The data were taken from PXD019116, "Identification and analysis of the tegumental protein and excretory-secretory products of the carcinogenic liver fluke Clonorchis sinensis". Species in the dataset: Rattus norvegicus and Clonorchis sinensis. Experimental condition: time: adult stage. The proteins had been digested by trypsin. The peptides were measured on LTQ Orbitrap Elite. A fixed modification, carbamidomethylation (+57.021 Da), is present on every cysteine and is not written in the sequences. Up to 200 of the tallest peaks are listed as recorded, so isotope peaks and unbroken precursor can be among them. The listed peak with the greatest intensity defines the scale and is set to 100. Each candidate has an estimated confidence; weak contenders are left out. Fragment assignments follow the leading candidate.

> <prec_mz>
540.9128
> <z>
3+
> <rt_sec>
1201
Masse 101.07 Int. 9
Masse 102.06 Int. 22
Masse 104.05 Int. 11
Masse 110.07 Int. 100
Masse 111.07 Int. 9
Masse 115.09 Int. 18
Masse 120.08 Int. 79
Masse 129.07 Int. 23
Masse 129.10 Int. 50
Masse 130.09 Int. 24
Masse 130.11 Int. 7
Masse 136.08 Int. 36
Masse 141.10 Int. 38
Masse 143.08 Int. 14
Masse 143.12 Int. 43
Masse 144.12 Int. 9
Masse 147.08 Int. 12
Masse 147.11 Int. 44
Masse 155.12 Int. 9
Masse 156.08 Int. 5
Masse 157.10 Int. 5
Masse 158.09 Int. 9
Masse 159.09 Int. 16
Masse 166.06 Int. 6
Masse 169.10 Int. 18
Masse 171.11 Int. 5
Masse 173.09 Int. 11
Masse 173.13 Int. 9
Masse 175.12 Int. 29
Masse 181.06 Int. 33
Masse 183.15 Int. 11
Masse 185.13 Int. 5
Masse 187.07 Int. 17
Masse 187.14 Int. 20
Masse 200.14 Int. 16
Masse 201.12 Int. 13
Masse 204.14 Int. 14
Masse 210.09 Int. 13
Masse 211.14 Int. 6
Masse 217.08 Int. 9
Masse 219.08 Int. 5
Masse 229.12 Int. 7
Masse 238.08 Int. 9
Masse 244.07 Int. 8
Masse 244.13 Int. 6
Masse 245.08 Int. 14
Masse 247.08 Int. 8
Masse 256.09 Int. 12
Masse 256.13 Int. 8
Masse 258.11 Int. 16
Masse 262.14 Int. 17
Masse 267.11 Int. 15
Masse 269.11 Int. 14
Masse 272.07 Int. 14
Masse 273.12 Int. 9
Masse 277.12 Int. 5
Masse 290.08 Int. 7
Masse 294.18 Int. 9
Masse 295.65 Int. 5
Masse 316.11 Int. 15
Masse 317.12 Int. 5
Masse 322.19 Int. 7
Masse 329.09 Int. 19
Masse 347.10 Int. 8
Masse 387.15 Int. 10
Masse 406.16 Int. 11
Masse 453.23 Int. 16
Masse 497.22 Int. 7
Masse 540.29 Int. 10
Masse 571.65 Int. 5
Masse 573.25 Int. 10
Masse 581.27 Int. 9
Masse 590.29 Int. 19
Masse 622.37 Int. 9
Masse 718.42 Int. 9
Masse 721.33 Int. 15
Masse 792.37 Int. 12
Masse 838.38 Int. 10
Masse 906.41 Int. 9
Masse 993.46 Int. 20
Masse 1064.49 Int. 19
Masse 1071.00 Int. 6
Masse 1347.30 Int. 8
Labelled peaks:
175.12 y1 +R
322.19 y2 +F
453.23 y3 +M
590.29 y4 +H
295.65 y4++
721.33 y5 +M
792.37 y6 +A
906.41 y7 +N
497.22 y8++ +S
1064.49 y9 +A
581.27 y10++ +P
290.08 b2 +EC
347.10 b3 +G
158.09 y1-NH3
573.25 y4-NH3
272.07 b2-H2O
329.09 b3-H2O
102.06 a1
256.13 PAS internal
273.12 ASN internal
104.05 M immonium
110.07 H immonium
120.08 F immonium
111.07 H immonium 13C
Likeliest peptide: ECGIPASNAMHMFR
Posterior probability: 99%
Modifications: only the fixed ones; Molecular formula: C67H105N21O20S3; Calculated mass: 1619.7007 Da; Precursor mass error: +9.8 ppm; Intensity explained: 35%; Backbone bonds with an ion: 12 of 13; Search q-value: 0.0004; Measured neutral mass: 1619.717 Da; Residues whose order the peaks leave open: E1-C2